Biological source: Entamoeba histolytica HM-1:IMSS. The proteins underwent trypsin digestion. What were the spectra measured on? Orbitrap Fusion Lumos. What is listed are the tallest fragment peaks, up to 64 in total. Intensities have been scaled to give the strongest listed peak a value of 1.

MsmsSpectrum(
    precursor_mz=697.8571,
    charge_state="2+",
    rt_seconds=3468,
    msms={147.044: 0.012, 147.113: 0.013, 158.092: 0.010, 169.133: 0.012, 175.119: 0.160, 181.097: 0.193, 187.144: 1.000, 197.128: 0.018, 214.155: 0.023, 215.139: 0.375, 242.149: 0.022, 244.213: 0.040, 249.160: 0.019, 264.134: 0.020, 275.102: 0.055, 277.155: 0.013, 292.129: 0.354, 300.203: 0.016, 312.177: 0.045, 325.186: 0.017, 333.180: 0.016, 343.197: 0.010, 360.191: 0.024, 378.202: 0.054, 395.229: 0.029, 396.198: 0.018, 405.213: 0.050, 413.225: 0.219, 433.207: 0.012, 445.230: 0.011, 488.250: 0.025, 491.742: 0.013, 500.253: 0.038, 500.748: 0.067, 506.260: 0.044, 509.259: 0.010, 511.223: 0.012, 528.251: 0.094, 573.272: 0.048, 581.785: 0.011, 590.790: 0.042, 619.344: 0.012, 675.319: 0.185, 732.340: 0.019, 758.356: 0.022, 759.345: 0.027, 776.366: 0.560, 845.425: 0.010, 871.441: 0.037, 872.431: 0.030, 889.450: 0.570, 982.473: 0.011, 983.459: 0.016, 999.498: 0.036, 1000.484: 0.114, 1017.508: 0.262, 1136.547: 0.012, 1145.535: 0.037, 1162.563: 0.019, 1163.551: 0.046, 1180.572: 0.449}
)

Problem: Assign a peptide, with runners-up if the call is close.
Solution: TIYQLTFDTHR
Est. probability: 0.99

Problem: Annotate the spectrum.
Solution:
175.119	y1
312.177	y2
413.225	y3
528.251	y4
675.319	y5
776.366	y6
889.450	y7
445.230	y7 2+
1017.508	y8
509.259	y8 2+
1180.572	y9
590.790	y9 2+
215.139	b2
378.202	b3
506.260	b4
619.344	b5
158.092	y1-NH3
396.198	y3-NH3
511.223	y4-NH3
758.356	y6-H2O
759.345	y6-NH3
871.441	y7-H2O
872.431	y7-NH3
999.498	y8-H2O
1000.484	y8-NH3
500.253	y8-H2O 2+
500.748	y8-NH3 2+
1162.563	y9-H2O
1163.551	y9-NH3
581.785	y9-H2O 2+
197.128	b2-H2O
360.191	b3-H2O
488.250	b4-H2O
187.144	a2
214.155	internal-QL-CO
242.149	internal-QL
249.160	internal-IY-CO
264.134	internal-YQ-CO
277.155	internal-IY
292.129	internal-YQ
325.186	internal-QLT-H2O
343.197	internal-QLT
405.213	internal-IYQ

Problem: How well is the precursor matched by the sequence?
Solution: Theoretical m/z 697.8568; mass error +0.5 ppm.